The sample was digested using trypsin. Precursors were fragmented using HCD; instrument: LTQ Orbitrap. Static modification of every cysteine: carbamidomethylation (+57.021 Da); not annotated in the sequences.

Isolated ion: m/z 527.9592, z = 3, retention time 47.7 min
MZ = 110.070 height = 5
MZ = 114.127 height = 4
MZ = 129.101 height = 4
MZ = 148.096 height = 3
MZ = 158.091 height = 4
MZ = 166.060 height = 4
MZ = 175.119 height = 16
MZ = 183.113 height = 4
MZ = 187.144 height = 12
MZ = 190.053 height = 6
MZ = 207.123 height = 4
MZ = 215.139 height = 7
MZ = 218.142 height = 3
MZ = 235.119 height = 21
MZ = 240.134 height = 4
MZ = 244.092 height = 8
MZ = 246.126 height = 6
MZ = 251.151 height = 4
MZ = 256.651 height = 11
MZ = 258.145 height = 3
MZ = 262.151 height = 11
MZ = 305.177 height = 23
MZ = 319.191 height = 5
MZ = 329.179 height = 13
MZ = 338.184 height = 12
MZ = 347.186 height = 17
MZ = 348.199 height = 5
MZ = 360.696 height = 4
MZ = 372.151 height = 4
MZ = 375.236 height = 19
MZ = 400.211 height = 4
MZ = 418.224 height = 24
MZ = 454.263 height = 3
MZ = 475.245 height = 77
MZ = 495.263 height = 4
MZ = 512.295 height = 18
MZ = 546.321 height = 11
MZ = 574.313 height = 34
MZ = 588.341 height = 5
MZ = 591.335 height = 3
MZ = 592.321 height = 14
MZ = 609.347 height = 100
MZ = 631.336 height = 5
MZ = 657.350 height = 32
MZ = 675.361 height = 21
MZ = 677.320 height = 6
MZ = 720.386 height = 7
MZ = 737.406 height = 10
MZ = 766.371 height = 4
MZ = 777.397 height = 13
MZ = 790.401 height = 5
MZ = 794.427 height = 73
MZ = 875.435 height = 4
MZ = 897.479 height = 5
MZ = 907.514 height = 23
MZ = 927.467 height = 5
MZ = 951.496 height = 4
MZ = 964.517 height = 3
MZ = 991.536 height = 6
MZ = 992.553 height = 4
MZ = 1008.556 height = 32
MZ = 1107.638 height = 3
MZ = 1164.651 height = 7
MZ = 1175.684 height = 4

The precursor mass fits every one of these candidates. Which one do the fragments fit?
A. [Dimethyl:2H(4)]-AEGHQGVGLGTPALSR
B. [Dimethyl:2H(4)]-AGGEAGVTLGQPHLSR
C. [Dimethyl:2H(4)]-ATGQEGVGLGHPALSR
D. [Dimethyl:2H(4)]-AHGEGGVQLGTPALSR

[Dimethyl:2H(4)]-AGGEAGVTLGQPHLSR, listed as B. Matching the b and y ions to the spectrum gives 4 for A, 20 for B, 7 for C and 3 for D.

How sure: fairly high, 90%
Fragment ions: [(609.347, "y5"), (475.245, "b6"), (794.427, "y7"), (574.313, "b7"), (657.350, "b8-H2O"), (1008.556, "y9"), (418.224, "b5"), (305.177, "y5^2"), (907.514, "y8"), (235.119, "internal PH"), (675.361, "b8"), (375.236, "y3"), (512.295, "y4"), (347.186, "b4"), (175.119, "y1"), (592.321, "y5-NH3"), (777.397, "y7-NH3"), (329.179, "b4-H2O"), (187.144, "internal TL-CO"), (338.184, "internal HLS"), (256.651, "y4^2"), (262.151, "y2"), (546.321, "a7"), (737.406, "y6"), (244.092, "internal GGE"), (1164.651, "y11"), (215.139, "internal TL"), (720.386, "y6-NH3"), (991.536, "y9-NH3"), (110.070, "H immonium"), (319.191, "a4"), (240.134, "internal GVT-H2O"), (158.091, "y1-NH3"), (360.696, "y6-NH3^2"), (207.123, "internal PH-CO"), (400.211, "b5-H2O"), (495.263, "y4-NH3"), (251.151, "internal HL"), (1107.638, "y10"), (218.142, "b3"), (258.145, "internal GVT"), (591.335, "y5-H2O"), (454.263, "y8^2")]